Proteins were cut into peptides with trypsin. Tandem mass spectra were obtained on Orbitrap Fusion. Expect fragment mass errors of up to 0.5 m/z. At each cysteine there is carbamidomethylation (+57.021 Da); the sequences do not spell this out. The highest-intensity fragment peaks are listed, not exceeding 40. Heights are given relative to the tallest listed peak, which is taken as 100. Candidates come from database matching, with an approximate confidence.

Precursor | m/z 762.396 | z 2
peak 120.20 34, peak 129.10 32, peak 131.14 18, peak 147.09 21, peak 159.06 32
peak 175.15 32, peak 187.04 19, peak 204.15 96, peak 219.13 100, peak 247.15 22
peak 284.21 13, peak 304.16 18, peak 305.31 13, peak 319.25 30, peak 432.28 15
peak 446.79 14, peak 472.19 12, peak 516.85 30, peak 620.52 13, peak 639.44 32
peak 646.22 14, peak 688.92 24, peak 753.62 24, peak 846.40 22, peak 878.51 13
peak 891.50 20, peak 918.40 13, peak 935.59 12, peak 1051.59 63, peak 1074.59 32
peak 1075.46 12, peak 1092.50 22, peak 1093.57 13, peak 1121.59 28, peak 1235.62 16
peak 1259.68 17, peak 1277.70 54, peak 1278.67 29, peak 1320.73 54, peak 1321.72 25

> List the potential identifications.
FVGVSRPGYELDGK
Assignment confidence: very high

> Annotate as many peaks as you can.
219.13 [a2], 204.15 [y2], 1277.70 [y12], 1320.73 [b12], 639.44 [y12++], 129.10 [y1-H2O], 1074.59 [b10-H2O], 319.25 [y3], 1278.67 [y12 M+1], 1121.59 [y10], 1321.72 [b12 M+1], 688.92 [y13++], 753.62 [parent-H2O++], 1092.50 [b10], 247.15 [b2], 147.09 [y1], 187.04 [y2-NH3], 304.16 [b3], 1259.68 [y12-H2O], 432.28 [y4], 878.51 [y8], 1093.57 [b10 M+1], 472.19 [b5-H2O], 1075.46 [b10-H2O M+1]

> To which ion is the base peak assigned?
That peak, m/z 219.13, is a2: the first 2 residues (FV), charge 1+, minus CO.

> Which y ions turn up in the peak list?
y1, y2, y3, y4, y8, y10, y12 and y13.

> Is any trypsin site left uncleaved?
No, none.